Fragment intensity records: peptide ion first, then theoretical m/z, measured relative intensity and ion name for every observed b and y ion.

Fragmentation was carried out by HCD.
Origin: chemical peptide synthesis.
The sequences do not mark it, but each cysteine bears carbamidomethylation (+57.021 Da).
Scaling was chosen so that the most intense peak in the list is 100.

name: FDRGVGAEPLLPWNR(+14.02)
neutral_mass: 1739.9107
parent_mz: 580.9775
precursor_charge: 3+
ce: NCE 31
586.310 [100] "y4"
832.395 [38] "b8"
1042.532 [26] "b10"
293.658 [25] "y4²⁺"
465.227 [22] "b9²⁺"
699.394 [20] "y5"
703.352 [14] "b7"
909.531 [11] "y7"
489.257 [8] "y3"
455.269 [6] "y7²⁺"
812.478 [6] "y6"
1155.616 [6] "b11"
350.200 [4] "y5²⁺"
521.769 [4] "b10²⁺"
575.294 [4] "b5"
189.135 [3] "y1"
416.701 [3] "b8²⁺"
632.315 [3] "b6"
303.178 [2] "y2"
578.311 [1] "b11²⁺"

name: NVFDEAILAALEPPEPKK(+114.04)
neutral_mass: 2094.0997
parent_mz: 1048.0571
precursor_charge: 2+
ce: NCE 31
809.452 [100] "y6"
810.454 [31] "y14²⁺"
486.303 [28] "y3"
1193.652 [24] "y10"
1122.615 [23] "y9"
1306.737 [22] "y11"
676.294 [21] "b6"
789.378 [17] "b7"
938.494 [13] "y7"
1051.578 [13] "y8"
902.462 [10] "b8"
973.499 [9] "b9"
1044.536 [8] "b10"
1419.821 [7] "y12"
214.119 [6] "b2"
712.399 [6] "y5"
605.257 [5] "b5"
361.187 [4] "b3"
476.214 [4] "b4"
1157.620 [3] "b11"
1490.858 [3] "y13"
1286.663 [2] "b12"
389.251 [1] "y2"
597.330 [1] "y10²⁺"
615.346 [1] "y4"

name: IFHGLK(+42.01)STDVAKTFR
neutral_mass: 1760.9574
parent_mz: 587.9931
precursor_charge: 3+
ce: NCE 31
622.367 [100] "y5"
682.880 [91] "y12²⁺"
751.410 [88] "y13²⁺"
606.325 [68] "b11²⁺"
551.330 [59] "y4"
398.219 [50] "b3"
423.235 [44] "y3"
1041.536 [44] "b9"
721.436 [38] "y6"
1024.542 [38] "y9"
597.828 [35] "y10²⁺"
361.221 [29] "y6²⁺"
175.119 [26] "y1"
654.370 [26] "y11²⁺"
836.462 [26] "y7"
261.160 [15] "b2"
824.944 [15] "y14²⁺"
311.687 [12] "y5²⁺"
521.272 [12] "b9²⁺"
738.430 [12] "b6"
937.510 [12] "y8"
1194.648 [9] "y10"

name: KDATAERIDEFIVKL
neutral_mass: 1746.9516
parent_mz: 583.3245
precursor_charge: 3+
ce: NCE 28
695.354 [100] "b12²⁺"
744.888 [75] "b13²⁺"
638.812 [62] "b11²⁺"
260.197 [54] "y2"
810.436 [52] "y14²⁺"
752.922 [27] "y13²⁺"
359.265 [13] "y3"
565.278 [13] "b10²⁺"
132.102 [11] "y1"
500.757 [11] "b9²⁺"
244.129 [8] "b2"
808.936 [8] "b14²⁺"
717.404 [6] "y12²⁺"
666.880 [5] "y11²⁺"
616.294 [3] "b6"
748.460 [3] "y6"
1276.617 [3] "b11"
1389.701 [3] "b12"
315.166 [2] "b3"
566.840 [2] "y9²⁺"